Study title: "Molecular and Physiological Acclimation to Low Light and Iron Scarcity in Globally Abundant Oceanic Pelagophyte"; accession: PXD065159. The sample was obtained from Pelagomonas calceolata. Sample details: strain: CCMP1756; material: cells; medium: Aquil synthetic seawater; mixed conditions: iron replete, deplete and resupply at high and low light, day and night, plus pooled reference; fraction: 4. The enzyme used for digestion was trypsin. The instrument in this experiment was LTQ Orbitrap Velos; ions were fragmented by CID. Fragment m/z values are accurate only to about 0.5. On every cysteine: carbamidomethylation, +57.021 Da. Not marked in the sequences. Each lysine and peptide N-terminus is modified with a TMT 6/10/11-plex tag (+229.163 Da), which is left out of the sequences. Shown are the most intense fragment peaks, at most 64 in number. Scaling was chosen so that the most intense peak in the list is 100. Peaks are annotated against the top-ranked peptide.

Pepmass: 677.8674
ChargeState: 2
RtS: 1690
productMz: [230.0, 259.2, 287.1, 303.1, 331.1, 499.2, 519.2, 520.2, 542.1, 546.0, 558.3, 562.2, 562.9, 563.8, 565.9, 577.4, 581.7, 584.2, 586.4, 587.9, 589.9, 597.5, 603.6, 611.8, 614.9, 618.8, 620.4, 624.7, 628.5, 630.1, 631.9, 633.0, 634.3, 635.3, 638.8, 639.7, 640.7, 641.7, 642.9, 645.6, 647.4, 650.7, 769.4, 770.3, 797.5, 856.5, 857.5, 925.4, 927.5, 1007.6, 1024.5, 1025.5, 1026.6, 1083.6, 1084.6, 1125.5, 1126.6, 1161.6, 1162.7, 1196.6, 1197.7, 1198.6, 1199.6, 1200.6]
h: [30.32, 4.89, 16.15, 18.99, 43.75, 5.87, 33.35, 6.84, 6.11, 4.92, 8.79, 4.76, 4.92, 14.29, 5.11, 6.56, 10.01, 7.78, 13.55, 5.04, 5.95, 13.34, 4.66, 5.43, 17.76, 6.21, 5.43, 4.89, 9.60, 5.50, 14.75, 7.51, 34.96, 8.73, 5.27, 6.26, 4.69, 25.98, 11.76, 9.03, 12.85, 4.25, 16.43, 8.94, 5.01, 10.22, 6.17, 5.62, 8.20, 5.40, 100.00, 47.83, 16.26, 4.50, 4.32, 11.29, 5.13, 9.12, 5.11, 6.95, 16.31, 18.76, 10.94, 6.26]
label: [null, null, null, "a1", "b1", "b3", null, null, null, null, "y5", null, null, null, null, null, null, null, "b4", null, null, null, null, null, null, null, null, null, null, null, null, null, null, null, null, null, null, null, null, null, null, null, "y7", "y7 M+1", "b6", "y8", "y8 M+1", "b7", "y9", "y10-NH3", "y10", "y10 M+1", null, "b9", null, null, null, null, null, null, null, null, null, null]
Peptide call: TPASPNQTGPR
Match confidence: secure
Molecular formula: C54[13C]4H96N17[15N]O19; Monoisotopic mass: 1353.7204 Da; Error: -0.1 ppm; Matched intensity: 38%; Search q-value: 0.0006; Residues the ladder does not order: P5-N6, T8-G9, P10-R11